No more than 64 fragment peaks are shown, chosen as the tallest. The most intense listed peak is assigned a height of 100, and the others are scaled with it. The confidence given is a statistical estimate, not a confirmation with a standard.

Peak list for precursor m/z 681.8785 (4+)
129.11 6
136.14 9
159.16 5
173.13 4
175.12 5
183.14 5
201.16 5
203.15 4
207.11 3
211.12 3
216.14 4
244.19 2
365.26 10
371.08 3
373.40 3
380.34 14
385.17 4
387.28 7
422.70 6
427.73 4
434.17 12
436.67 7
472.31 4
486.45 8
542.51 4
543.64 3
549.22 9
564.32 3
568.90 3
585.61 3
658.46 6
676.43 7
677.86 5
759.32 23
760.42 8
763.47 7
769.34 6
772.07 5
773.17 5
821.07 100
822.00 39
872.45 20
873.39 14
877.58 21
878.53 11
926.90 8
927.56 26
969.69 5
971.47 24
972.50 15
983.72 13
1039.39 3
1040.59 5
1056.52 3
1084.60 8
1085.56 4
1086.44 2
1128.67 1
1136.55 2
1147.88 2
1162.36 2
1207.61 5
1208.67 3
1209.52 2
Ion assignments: y1 175.12, y4 434.17, y5 549.22, y7 759.32, y7(2+) 380.34, y15(2+) 821.07, b7(2+) 387.28, b10 1084.60, b18(2+) 983.72, a2 207.11, y8 or b8 872.45, y16(2+) or b16(2+) 877.58, y17(2+) or b17(2+) 926.90, y9 or b9 971.47, immonium Y 136.14, y7+i 760.42, b10+i 1085.56
Candidate sequences:
- AYSRPTPVVLPSSRIEVLPIDMGAR - 99%
Mods: none | Monoisotopic mass: 2723.4793 Da | Mass error: +2.1 ppm | Protein's organism: Mus musculus

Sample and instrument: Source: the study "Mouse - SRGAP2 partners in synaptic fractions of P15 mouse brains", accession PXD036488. Species: Mus musculus. The study identifies proteins that form complexes with SRGAP2 in developing synapses. The sample: strain: Swiss; material: brain synaptic membrane fraction; time: postnatal day 15; extract: co-immunoprecipitation, on-bead tryptic digest. Digestion enzyme: trypsin. Spectra were acquired by HCD fragmentation; the instrument was Orbitrap Fusion. Fragment tolerance: 0.5 m/z.